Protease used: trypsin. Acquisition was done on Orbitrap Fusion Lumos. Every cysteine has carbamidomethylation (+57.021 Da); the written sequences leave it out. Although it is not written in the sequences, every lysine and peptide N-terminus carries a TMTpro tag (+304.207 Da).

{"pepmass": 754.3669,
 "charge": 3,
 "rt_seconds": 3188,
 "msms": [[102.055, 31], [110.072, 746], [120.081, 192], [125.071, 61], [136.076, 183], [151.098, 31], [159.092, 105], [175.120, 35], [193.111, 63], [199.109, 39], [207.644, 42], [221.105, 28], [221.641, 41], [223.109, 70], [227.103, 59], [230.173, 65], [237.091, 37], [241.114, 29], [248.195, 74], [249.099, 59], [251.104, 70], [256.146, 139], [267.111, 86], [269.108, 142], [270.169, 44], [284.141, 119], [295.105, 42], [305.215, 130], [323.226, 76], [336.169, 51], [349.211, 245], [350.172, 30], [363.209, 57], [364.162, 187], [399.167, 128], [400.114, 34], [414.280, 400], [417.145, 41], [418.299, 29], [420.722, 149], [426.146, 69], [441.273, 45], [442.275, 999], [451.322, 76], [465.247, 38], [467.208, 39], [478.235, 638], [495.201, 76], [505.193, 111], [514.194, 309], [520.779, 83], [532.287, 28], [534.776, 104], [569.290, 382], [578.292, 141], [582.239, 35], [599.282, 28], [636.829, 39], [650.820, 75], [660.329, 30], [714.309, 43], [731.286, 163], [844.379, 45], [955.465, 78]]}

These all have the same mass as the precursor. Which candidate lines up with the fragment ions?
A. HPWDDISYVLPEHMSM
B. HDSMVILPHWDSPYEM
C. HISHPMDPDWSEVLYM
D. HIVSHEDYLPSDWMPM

Candidate A: HPWDDISYVLPEHMSM. Matched fragment ions of the b and y series: 13 for A, 2 for B, 2 for C and 2 for D.

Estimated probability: 0.99
Assigned peaks: 237.091 y(2) +SM, 505.193 y(4) +HM, 731.286 y(6) +PE, 844.379 y(7) +L, 442.275 b(1) +H, 221.641 b(1)++, 270.169 b(2)++ +P, 363.209 b(3)++ +W, 420.722 b(4)++ +D, 955.465 b(5) +D, 478.235 b(5)++, 534.776 b(6)++ +I, 578.292 b(7)++ +S, 569.290 b(7)-H2O++, 650.820 b(8)-H2O++, 414.280 a(1), 199.109 PE-CO internal, 223.109 SY-CO internal, 227.103 PE internal, 241.114 HM-CO internal, 249.099 EH-H2O internal, 251.104 SY internal, 256.146 PW-CO internal, 267.111 EH internal, 269.108 HM internal, 284.141 PW internal, 350.172 SYV internal, 364.162 PEH internal, 399.167 PWD internal, 417.145 WDD internal, 495.201 PEHM internal, 514.194 PWDD internal, 582.239 PEHMS internal, 714.309 PWDDIS internal, 102.055 imm(E), 110.072 imm(H), 136.076 imm(Y), 159.092 imm(W), 305.215 whole tag